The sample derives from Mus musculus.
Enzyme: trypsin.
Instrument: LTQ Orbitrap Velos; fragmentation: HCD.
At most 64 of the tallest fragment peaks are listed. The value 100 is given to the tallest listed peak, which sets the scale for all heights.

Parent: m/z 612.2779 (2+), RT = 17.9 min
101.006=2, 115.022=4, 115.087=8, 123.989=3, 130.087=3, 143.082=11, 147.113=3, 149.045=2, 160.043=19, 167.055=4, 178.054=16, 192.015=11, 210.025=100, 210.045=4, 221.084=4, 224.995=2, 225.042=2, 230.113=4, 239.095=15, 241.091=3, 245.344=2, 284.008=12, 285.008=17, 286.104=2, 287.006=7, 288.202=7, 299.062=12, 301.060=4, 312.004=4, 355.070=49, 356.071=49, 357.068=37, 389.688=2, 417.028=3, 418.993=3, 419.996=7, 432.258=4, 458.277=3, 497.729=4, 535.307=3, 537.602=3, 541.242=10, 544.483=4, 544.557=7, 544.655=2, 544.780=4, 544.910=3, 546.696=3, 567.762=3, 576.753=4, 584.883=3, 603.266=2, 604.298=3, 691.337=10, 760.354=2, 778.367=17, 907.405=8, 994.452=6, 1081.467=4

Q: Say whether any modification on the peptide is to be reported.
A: Nope.

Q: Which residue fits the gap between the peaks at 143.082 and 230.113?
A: Difference 87.031, in line with serine (S) (residue mass 87.032).

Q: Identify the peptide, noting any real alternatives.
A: AASSESSGDREK, 99%

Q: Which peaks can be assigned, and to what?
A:
115.087,a2
130.087,y1-17
143.082,b2
147.113,y1
230.113,b3
389.688,y7^2
432.258,y3
497.729,y9^2
541.242,y10^2
567.762,y11-18^2
576.753,y11^2
603.266,p-18^2
604.298,y5
691.337,y6
760.354,y7-18
778.367,y7
907.405,y8
994.452,y9
1081.467,y10

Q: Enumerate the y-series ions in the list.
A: y1, y3, y5, y6, y7, y8, y9, y10 and y11.

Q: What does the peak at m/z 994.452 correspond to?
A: m/z 994.452 is y9: the last 9 residues (SESSGDREK), charge 1+.

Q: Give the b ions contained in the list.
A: b2 and b3.

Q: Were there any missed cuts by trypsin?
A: After R10; 1 in total.